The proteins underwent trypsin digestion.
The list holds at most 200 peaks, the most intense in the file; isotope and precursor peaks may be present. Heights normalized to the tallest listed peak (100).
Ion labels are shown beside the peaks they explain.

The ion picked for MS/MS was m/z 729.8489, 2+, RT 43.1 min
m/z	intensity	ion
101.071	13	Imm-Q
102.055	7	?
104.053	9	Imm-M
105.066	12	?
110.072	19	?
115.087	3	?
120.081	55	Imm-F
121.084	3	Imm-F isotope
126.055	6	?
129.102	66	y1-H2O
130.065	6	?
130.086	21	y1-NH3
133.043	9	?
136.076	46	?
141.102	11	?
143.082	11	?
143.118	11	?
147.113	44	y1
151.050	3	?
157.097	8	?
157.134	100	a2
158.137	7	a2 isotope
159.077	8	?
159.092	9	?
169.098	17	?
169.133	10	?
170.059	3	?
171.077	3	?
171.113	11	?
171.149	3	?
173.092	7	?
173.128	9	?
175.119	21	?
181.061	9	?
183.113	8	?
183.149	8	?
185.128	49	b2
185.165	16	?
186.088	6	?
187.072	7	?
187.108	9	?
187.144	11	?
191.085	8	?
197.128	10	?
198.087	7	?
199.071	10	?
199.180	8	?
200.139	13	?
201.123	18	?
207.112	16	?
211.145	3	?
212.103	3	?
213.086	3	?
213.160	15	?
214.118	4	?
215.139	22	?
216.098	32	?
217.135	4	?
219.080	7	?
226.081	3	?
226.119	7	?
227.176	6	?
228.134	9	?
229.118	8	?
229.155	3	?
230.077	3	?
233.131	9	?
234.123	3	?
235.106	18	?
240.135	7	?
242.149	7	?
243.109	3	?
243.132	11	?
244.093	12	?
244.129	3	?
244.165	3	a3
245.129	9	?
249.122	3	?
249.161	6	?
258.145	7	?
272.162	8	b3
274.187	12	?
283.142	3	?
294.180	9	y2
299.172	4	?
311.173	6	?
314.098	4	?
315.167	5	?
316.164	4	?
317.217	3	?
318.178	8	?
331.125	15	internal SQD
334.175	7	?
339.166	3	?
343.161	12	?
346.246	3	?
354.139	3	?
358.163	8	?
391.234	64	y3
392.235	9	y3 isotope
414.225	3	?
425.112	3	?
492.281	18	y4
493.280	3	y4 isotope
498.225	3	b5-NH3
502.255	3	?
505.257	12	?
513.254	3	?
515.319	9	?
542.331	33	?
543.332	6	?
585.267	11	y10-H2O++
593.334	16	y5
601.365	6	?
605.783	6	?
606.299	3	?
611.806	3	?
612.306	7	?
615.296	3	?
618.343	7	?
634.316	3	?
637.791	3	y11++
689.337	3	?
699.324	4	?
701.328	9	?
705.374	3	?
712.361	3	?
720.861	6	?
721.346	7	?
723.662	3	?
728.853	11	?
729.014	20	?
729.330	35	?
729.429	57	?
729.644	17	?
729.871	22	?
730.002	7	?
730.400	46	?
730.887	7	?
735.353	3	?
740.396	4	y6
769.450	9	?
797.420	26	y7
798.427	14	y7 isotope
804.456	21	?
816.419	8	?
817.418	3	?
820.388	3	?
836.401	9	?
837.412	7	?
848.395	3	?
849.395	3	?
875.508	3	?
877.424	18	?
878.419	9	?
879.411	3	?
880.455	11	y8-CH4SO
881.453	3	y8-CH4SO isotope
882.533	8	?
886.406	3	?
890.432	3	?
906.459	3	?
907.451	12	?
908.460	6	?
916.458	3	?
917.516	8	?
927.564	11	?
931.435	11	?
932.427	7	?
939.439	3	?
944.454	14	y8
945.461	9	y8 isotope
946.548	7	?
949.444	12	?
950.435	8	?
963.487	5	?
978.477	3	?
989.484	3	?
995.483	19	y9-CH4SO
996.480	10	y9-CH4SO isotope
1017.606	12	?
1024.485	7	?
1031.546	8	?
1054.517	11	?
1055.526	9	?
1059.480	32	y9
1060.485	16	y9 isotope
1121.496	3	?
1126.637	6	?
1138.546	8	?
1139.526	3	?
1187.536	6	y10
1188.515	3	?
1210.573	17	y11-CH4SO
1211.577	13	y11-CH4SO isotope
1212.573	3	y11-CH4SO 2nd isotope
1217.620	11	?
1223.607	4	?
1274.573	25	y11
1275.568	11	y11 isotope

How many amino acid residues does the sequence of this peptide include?
Residue count: 13.

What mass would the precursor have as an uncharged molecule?
1457.683 Da; that is (m/z − 1.00728) times 2.

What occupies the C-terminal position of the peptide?
It is lysine (K).

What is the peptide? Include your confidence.
AISQDM(ox)GFTTPFK
Probability: 0.99